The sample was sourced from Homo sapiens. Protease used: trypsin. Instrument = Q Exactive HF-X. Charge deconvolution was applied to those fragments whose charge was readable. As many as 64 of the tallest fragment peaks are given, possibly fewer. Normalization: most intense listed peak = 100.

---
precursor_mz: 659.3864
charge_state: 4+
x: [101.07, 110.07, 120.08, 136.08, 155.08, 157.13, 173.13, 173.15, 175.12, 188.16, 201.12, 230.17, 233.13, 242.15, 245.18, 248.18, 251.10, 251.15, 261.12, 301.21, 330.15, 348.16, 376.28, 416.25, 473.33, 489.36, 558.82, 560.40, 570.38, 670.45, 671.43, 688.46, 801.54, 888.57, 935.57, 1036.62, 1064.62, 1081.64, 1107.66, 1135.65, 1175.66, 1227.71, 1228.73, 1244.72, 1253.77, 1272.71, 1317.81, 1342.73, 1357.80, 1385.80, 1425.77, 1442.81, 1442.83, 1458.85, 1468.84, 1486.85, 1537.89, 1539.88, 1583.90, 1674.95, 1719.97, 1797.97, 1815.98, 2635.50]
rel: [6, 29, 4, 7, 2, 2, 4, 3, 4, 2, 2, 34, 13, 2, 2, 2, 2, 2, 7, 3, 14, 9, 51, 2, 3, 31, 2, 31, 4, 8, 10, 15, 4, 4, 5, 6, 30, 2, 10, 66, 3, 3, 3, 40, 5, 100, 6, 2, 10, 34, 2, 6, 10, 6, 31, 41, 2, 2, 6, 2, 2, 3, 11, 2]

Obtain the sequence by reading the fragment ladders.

The precursor is at m/z 659.3864, its charge is 4+, and its neutral mass is 2633.516 Da.

y ions read from the C-terminal end; the starting point is water plus a proton (19.018):
y1 376.28: +357.26 = K(+229.16)
y2 489.36: +113.08 = L/I
y3 560.40: +71.04 = A
y4 688.46: +128.06 = Q
y5 801.54: +113.08 = L/I
y6 888.57: +87.03 = S
Spacing between the final y ion and MH+: 1745.95 = unidentified residues

b ions, from the N-terminus, starting at a proton (1.007):
b1 301.21: +300.20 = A with the terminal +229.16
b? 935.57: +634.36 = unidentified residues
b? 1064.62: +129.05 = E
b? 1135.65: +71.03 = A
b? 1272.71: +137.06 = H
b? 1385.80: +113.09 = L/I
b? 1486.85: +101.05 = T
b? 1583.90: +97.05 = P

Between the cleavages of b 1583.90 and y 888.57, by the precursor mass: 163.06 = Y

These steps get as far as [TMT6plex]-A[634.36 Da]EAHLTPYSLQALK[TMT6plex], leaving the gaps open. Read L as L or I.

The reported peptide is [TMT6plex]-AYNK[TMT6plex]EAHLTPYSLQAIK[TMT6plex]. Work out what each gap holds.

634.36 = YNK[TMT6plex] (calculated 634.364)
Peptide mass: 2633.515 Da (calculated).

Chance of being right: 0.99
What each peak is: b7+ (1272.71), b6+ (1135.65), y1+ (376.28), b9+ (1486.85), a7+ (1244.72), cleaved tag (230.17), b8+ (1385.80), y3+ (560.40), y2+ (489.36), b9-H2O+ (1468.84), b5+ (1064.62), immonium H (110.07), y4+ (688.46), int. PYS-H2O (330.15), int. PY-CO (233.13), b12-H2O+ (1815.98), y4-NH3+ (671.43), a8+ (1357.80), a6+ (1107.66), int. PYS (348.16), y4-H2O+ (670.45), int. PY (261.12), immonium Y (136.08), immonium Q (101.07), b10+ (1583.90), a5+ (1036.62), a9+ (1458.85), b4+ (935.57), int. SL-CO (173.13), y5+ (801.54), y6+ (888.57), b1+ (301.21), int. LQ (242.15), y2++ (245.18), int. HL (251.15), int. SL (201.12), int. YS (251.10)